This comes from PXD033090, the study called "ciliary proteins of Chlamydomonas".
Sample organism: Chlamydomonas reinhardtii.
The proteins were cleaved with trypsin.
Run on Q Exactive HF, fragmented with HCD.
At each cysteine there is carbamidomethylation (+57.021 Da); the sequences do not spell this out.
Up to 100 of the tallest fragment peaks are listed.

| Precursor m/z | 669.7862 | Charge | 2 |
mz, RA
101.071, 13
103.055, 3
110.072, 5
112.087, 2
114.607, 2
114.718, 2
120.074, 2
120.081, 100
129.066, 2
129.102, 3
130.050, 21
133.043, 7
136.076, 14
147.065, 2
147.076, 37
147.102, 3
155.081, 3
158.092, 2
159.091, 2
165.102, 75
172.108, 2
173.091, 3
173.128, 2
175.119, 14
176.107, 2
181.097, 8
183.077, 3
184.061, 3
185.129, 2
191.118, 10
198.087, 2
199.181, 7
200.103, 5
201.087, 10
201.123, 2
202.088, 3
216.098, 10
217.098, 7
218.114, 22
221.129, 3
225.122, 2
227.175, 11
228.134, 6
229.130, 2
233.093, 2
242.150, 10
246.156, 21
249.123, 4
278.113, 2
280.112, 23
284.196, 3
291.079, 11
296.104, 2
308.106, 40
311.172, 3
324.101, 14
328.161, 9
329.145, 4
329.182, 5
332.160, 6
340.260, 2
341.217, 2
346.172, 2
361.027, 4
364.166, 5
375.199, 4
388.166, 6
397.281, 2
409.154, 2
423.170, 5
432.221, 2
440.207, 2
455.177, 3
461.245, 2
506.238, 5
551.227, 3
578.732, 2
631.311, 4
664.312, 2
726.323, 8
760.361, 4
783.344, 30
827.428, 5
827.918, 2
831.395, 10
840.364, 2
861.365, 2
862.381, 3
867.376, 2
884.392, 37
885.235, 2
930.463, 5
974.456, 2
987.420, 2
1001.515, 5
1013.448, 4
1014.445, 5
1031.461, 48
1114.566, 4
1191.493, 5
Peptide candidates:
1) FCFTGGYMEAR | 0.99
Modified residues: only the fixed ones
Calculated mass: 1337.5533 Da
Precursor mass error: +3.4 ppm
Intensity explained: 48%
Bond coverage: 9 of 10
Protein match: GH16 domain-containing protein (CHLRE_12g509200v5, A0A2K3D2P5)
Observed mass: 1337.558 Da
Residues whose order the peaks leave open: G6-Y7
Peak annotations:
y1 175.119
y2 246.156
y3 375.199
y4 506.238
y6 726.323
y7 783.344
y8 884.392
y9 1031.461
y10 1191.493
b2 308.106
b3 455.177
y1-NH3 158.092
y2-NH3 229.130
y9-H2O 1013.448
a2 280.112
internal EA-CO 173.091
internal EA-H2O 183.077
internal TGG-H2O 198.087
internal EA 201.087
internal TGG 216.098
internal FT-CO 221.129
internal FT 249.123
internal GGY 278.113
internal CFT 409.154
immonium R-NH3 112.087
immonium F 120.081
immonium C(cam) 133.043
immonium Y 136.076